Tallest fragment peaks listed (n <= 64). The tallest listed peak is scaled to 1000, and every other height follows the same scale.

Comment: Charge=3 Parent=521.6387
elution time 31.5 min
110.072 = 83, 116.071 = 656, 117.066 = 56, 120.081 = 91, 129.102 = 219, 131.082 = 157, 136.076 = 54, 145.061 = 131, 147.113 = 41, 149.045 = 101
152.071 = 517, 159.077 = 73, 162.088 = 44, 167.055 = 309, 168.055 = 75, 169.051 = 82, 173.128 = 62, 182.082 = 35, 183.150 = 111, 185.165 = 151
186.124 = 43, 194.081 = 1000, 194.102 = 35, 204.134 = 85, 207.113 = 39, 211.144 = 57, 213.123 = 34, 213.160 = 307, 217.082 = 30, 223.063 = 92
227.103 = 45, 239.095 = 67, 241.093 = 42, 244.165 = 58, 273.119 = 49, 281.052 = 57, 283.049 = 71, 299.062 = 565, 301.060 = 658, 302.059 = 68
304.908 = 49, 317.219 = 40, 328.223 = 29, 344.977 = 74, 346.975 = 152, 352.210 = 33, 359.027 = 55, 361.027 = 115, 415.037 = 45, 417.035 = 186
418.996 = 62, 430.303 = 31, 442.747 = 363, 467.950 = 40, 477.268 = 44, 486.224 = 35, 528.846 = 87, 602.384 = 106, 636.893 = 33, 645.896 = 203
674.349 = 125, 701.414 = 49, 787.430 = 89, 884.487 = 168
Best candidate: SGQSFGATRKILLGK, fairly high
Modifications: none
Chemical formula: C69H119N21O20
Precursor error: +0.2 ppm
Share of listed intensity explained: 15%
Source protein: Transgelin (HERILL_LOCUS1192, A0A7R8UBU0)
Residues: 173-187
Species: Hermetia illucens
Neutral mass: 1561.894 Da
Order not shown by the fragments: S1-G2, G6-I11
Fragment annotation:
* 147.113 = y1
* 204.134 = y2
* 317.219 = y3
* 430.303 = y4
* 528.846 = y10^2
* 602.384 = y11^2
* 645.896 = y12^2
* 145.061 = b2
* 273.119 = b3
* 129.102 = y1-H2O
* 186.124 = y2-H2O
* 636.893 = y12-H2O^2
* 701.414 = y13-NH3^2
* 117.066 = a2
* 120.081 = imm. F

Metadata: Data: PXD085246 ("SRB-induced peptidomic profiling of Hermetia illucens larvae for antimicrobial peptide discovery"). Sample origin: Hermetia illucens. Experimental condition: material: whole larvae; time: fifth-instar larvae, 24 h after challenge; treatment: untreated control; extract: 8 M urea lysate, ultrafiltration filtrate (peptides). The peptides were analyzed without enzymatic digestion. Mass spectrometer: Q Exactive HF-X. Fragmentation method: HCD.